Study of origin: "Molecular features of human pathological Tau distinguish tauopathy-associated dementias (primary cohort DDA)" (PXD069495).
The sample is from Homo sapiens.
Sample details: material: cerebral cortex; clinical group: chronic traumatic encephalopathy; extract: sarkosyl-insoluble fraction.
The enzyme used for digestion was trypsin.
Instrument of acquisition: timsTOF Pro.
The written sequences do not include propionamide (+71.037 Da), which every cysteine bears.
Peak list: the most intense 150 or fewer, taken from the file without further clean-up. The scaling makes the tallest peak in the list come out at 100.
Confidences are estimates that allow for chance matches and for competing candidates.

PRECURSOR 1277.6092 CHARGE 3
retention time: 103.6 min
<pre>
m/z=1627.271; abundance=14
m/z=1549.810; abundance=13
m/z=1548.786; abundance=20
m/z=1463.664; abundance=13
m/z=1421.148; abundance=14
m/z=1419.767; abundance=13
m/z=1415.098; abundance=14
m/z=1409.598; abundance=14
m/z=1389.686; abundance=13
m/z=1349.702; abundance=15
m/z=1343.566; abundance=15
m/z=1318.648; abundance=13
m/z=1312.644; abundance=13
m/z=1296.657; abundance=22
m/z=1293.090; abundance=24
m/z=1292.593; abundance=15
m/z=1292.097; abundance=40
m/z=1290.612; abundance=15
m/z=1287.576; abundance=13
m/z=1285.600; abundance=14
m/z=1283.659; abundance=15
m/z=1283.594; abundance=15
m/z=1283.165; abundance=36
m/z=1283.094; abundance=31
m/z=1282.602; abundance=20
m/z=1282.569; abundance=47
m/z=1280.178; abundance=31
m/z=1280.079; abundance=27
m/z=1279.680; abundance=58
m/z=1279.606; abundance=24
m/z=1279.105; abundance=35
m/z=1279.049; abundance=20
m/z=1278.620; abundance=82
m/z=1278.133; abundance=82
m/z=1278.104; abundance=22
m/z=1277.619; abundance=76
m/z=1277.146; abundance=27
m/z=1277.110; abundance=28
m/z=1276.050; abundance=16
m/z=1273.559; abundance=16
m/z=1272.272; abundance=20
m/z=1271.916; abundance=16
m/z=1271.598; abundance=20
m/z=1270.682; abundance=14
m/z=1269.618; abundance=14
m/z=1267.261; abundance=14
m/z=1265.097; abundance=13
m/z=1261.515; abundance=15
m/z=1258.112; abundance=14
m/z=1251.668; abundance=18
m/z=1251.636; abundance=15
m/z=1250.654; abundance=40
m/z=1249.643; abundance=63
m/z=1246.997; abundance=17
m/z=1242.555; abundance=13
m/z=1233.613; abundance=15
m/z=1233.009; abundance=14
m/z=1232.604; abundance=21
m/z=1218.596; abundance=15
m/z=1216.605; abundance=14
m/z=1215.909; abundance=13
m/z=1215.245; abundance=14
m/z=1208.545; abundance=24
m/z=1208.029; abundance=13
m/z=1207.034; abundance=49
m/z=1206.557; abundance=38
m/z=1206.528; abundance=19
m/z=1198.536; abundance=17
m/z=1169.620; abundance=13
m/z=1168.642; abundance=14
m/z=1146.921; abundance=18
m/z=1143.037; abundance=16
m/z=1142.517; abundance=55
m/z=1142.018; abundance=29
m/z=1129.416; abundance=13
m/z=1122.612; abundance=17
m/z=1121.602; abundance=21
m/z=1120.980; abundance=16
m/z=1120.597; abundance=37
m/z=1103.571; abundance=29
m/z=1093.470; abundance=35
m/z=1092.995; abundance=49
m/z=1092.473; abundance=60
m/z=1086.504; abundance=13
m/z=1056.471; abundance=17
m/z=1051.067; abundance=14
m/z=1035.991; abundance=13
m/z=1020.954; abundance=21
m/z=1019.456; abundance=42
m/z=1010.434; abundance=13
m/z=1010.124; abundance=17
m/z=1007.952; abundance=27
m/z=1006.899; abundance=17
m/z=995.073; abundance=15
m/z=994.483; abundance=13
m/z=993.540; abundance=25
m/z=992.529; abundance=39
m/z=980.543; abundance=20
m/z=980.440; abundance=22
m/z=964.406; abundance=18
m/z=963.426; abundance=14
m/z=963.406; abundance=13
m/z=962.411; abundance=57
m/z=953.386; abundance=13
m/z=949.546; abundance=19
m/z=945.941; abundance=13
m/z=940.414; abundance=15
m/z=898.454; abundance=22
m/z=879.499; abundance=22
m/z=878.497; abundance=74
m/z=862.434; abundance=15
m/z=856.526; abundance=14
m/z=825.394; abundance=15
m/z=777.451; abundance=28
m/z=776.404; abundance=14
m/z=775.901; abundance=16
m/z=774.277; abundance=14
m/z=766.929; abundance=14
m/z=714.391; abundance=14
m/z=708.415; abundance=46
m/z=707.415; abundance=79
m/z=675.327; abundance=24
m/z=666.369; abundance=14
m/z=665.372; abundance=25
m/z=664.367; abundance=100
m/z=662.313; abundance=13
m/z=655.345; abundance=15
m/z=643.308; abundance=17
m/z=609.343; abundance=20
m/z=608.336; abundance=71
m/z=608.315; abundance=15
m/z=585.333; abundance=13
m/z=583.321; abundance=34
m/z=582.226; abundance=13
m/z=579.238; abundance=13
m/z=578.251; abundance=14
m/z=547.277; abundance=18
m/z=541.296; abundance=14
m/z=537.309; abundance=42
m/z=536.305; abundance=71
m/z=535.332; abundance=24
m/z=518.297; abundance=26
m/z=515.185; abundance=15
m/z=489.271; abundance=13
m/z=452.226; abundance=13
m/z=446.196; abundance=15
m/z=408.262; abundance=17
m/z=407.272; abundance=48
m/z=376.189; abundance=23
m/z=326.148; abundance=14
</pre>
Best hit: ATPPQIVN[Deamidated]GDQYCGDYELFVEAVEQNTLQEFLK
Conf.: moderate, 80%
Also possible: something else, very low, 20%
Labelled peaks:
* 664.367 = y5
* 707.415 = b7
* 878.497 = y7
* 536.305 = y4
* 608.336 = b6
* 1249.643 = y10
* 407.272 = y3
* 708.415 = b7 isotope
* 537.309 = y4 isotope
* 1250.654 = y10 isotope
* 992.529 = y8
* 1120.597 = y9
* 1103.571 = y9-NH3
* 777.451 = y6
* 518.297 = y4-H2O
* 993.540 = y8 isotope
* 665.372 = y5 isotope
* 376.189 = int. FVE
* 879.499 = y7 isotope
* 1232.604 = y10-NH3
* 1121.602 = y9 isotope
* 1548.786 = y13
* 1271.598 = p-H2O 3+
* 609.343 = b6 isotope
* 1251.668 = y10 2nd isotope
* 1122.612 = y9 2nd isotope
* 1271.916 = p-NH3 3+
* 862.434 = b9-NH3
* 1233.613 = y10-NH3 isotope
* 1285.600 = b12
* 1419.767 = y12
* 994.483 = b10
* 1265.097 = y21-NH3 2+
* 489.271 = int. ELFV